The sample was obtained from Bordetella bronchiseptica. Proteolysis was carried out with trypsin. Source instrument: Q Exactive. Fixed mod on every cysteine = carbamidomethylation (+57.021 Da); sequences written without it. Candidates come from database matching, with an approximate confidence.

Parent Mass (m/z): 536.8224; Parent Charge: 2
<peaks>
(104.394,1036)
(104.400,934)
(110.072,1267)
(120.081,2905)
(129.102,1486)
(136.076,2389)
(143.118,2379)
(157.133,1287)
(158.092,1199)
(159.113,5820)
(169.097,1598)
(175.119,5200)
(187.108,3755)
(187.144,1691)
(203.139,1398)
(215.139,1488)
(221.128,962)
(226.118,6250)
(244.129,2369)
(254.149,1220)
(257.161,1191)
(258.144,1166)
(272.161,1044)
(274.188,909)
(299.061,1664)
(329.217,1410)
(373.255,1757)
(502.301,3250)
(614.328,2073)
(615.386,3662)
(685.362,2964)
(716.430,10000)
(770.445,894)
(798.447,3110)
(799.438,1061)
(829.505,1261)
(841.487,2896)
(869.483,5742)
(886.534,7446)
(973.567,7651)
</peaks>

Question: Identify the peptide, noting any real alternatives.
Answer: VSGLTLEVVR
Estimated confidence: high

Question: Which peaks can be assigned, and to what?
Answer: y6 = 716.430 | y9 = 973.567 | y8 = 886.534 | b3-H2O = 226.118 | a2 = 159.113 | y1 = 175.119 | b2 = 187.108 | y5 = 615.386 | y4 = 502.301 | b3 = 244.129 | y3 = 373.255 | LT-CO internal = 187.144 | b2-H2O = 169.097 | LT internal = 215.139 | GLT-H2O internal = 254.149 | y1-NH3 = 158.092 | y2-NH3 = 257.161 | SGL internal = 258.144 | GLT internal = 272.161 | y2 = 274.188

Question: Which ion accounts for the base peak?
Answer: The ion at m/z 716.430 is y6, corresponding to the last 6 residues (TLEVVR), charge 1+.

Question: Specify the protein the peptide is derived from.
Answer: Peptidase dimerization domain protein (L490_2099, A0ABR4REK4), residues 74 to 83.

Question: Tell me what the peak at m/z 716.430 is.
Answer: Peak at m/z 716.430, assigned y6: the last 6 residues (TLEVVR), charge 1+.